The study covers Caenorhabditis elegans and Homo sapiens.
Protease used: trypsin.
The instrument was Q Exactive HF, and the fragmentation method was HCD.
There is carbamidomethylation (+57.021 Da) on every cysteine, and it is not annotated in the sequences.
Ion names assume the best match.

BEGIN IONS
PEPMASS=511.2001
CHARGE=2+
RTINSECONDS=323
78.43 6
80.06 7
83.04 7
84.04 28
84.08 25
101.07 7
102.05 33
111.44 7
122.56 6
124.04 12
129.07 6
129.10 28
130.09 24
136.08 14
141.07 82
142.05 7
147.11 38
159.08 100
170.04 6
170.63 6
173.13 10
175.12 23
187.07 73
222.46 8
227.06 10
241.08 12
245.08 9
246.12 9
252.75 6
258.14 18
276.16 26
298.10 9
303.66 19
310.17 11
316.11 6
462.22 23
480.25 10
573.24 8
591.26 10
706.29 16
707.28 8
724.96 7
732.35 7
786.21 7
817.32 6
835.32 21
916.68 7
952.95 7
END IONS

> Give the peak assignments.
84.04 [imm. E-H2O], 84.08 [imm. K-NH3], 102.05 [imm. E], 129.10 [y1-H2O], 130.09 [y1-NH3], 147.11 [y1], 159.08 [a2], 187.07 [b2], 227.06 [internal-ED-H2O], 245.08 [internal-ED], 258.14 [y2-H2O], 276.16 [y2], 298.10 [b3-H2O], 316.11 [b3], 462.22 [y4], 591.26 [y5], 706.29 [y6], 817.32 [y7-H2O], 835.32 [y7]

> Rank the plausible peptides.
* GEEDEGEEK, firm, 99%

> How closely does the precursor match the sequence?
Taking 511.2015 as the calculated m/z, the error equals -2.7 ppm.